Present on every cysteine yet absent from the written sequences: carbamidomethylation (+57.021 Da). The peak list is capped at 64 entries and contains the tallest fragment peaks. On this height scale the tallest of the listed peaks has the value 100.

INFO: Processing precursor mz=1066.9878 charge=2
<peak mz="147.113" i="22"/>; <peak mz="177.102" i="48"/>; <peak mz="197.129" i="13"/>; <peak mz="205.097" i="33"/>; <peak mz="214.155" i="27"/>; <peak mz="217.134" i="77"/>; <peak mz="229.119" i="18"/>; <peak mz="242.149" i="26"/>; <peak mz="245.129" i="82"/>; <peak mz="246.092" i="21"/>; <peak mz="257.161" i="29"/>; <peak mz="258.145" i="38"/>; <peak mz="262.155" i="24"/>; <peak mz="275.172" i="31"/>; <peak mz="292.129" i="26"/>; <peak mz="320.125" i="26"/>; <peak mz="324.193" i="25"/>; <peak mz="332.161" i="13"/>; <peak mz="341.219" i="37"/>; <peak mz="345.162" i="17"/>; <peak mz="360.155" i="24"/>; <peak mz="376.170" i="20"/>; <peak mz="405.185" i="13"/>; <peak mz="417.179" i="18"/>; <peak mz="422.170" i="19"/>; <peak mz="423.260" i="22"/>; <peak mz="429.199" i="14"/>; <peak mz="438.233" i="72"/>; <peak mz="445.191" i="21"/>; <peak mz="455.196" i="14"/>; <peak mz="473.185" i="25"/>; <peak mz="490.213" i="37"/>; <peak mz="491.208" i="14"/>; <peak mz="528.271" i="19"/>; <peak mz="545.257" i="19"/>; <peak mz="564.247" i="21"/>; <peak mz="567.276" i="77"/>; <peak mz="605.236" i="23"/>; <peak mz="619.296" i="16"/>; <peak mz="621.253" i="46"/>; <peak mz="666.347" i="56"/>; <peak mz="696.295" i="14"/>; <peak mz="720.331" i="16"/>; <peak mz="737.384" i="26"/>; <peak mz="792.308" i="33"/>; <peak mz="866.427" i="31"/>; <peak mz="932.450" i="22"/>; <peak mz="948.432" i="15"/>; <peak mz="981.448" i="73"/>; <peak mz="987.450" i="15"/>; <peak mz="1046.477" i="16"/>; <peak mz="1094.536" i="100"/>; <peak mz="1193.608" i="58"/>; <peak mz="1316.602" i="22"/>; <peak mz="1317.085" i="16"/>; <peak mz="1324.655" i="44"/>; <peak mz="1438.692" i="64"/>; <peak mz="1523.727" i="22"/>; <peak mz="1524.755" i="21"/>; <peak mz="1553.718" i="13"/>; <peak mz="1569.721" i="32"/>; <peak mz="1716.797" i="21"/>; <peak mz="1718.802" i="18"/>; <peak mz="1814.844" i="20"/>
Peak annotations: y1 (147.11) | y2 (275.17) | y3 (438.23) | y4 (567.28) | y5 (666.35) | y6 (737.38) | y7 (866.43) | y8 (981.45) | y9 (1094.54) | y10 (1193.61) | y11 (1324.66) | y12 (1438.69) | y13 (1569.72) | y14 (1716.80) | b2 (205.10) | b3 (320.13) | b4 (417.18) | b5 (564.25) | y2-H2O (257.16) | y2-NH3 (258.15) | b7-NH3 (792.31) | a2 (177.10) | a3 (292.13) | internal-PF-CO (217.13) | internal-ID (229.12) | internal-PF (245.13) | internal-MN (246.09) | internal-NMV (345.16) | internal-FDP (360.16) | internal-PFM (376.17) | internal-IDEA (429.20) | internal-PFMN (490.21) | internal-PFMNM (621.25)
Putative peptide: GFDPFMNMVIDEAVEYQK - 0.99
Precursor mass error: +0.7 ppm; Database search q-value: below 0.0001; Observed mass: 2131.961 Da; Stretches of unproven order: G1-F2

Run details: The protease used was trypsin. The data were collected using HCD fragmentation.